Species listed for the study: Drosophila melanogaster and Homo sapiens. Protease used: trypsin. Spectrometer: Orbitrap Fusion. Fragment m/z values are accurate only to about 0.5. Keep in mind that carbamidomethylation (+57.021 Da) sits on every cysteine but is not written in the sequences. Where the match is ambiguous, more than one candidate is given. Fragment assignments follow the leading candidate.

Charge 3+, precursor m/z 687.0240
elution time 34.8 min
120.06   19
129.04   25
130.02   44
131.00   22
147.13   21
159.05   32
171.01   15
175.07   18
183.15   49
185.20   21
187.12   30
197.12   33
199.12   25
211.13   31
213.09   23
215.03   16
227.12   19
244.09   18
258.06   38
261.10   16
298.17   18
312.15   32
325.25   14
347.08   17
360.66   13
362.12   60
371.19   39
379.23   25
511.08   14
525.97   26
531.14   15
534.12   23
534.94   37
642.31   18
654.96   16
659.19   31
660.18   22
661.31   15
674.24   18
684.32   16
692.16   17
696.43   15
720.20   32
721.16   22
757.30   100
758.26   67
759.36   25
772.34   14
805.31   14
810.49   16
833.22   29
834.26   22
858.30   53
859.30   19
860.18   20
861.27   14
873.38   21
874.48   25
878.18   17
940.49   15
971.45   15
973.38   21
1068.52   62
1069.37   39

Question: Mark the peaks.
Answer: 147.13 y1 +K; 347.08 y3 +AE; 531.14 y5 +AI; 757.30 y7 +PE; 379.23 y7++; 858.30 y8 +T; 971.45 y9 +L; 1068.52 y10 +P; 534.94 y10++; 684.32 y12++ +WL; 692.16 b6; 878.18 b7 +W; 642.31 y6-H2O; 511.08 b5-H2O; 674.24 b6-H2O; 973.38 b8-H2O; 859.30 y8 isotope; 1069.37 y10 isotope

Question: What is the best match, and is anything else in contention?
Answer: GTPCIYWLPLTPEAIAEK
P(correct): 99%

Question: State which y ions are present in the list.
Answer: y1, y3, y5, y7, y8, y9, y10 and y12.